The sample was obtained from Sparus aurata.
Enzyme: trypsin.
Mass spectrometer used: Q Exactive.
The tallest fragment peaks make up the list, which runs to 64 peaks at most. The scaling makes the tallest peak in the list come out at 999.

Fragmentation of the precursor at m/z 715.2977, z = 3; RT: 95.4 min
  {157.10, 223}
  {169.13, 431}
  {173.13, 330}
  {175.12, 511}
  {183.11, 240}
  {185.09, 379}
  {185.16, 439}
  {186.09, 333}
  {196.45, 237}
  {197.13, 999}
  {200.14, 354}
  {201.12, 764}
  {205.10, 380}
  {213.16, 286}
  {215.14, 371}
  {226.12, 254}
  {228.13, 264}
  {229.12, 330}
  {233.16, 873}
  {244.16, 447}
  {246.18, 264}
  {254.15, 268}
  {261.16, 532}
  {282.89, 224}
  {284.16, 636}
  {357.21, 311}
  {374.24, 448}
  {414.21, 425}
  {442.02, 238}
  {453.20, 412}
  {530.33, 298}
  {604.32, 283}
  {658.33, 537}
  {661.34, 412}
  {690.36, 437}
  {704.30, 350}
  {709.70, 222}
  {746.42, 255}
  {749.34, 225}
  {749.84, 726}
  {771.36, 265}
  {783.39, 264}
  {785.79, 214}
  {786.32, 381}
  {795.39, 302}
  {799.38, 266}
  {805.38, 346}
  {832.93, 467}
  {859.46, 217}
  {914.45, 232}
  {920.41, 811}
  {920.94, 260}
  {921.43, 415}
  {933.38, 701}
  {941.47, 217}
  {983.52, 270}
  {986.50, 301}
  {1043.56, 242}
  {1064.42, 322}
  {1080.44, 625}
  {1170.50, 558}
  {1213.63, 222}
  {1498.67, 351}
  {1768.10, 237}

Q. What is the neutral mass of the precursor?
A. A neutral mass of 2142.871 Da follows from (m/z − 1.00728) × 3.

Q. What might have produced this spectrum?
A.
- LYHPDC[+57.0215]FMC[+57.0215]DDC[+57.0215]GVNLK: very strong

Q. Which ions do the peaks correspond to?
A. 920.41 is y8 | 933.38 is b7 | 1080.44 is y9 | 374.24 is y3 | 690.36 is y6 | 414.21 is b3 | 786.32 is b6 | 805.38 is y7 | 1064.42 is b8 | 357.21 is y3-NH3 | 530.33 is y5

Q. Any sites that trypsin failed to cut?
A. No missed cleavages.

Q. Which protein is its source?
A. PDZ and LIM domain protein 4 (PDLIM4, A0A671X9F8), residues 339 to 355.